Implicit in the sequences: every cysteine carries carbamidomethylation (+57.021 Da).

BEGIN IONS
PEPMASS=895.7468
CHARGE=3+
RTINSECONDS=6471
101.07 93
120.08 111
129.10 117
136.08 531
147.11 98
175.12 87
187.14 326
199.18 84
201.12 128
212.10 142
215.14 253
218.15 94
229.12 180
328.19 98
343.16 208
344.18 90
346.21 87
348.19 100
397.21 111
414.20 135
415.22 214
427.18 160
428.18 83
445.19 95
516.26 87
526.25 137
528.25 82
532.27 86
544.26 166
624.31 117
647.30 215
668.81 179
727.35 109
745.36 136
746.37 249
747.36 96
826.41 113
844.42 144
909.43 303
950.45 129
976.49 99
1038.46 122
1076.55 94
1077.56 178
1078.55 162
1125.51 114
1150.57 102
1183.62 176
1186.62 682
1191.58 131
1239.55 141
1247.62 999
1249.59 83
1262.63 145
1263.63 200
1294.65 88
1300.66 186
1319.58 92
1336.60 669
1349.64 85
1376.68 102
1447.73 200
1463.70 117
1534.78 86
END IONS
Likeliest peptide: TIEAMQAVIDNYPNSEYVDDAQAK
Confidence in the match: confident, 99%
Chemical formula: C115H177N29O43S
Calculated monoisotopic mass: 2684.2276 Da
Precursor error: -3.4 ppm
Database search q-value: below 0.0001
Neutral mass: 2684.219 Da
Peak assignments: y12 at 1336.60 | immonium Y at 136.08 | a2 at 187.14 | y8 at 909.43 | b2 at 215.14 | y7 at 746.37 | y6 at 647.30 | b4 at 415.22 | int(IDN) at 343.16 | int(ID) at 229.12 | y12++ at 668.81 | b8 at 844.42 | int(PN) at 212.10 | y11 at 1239.55 | b7 at 745.36 | y2-NH3 at 201.12 | y9 at 1038.46 | y1-H2O at 129.10 | y10 at 1125.51 | b8-H2O at 826.41 | b4-H2O at 397.21 | b7-H2O at 727.35 | int(VID) at 328.19 | y1 at 147.11 | y2 at 218.15 | immonium Q at 101.07 | y12-NH3 at 1319.58 | b3 at 344.18 | y3 at 346.21 | y5 at 532.27 | b12 at 1349.64 | int(PNSE) at 428.18 | b5-H2O at 528.25

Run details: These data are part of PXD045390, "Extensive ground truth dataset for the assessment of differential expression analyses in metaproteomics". The enzyme used for digestion was trypsin. Spectra were recorded on Orbitrap Exploris 480 using HCD fragmentation.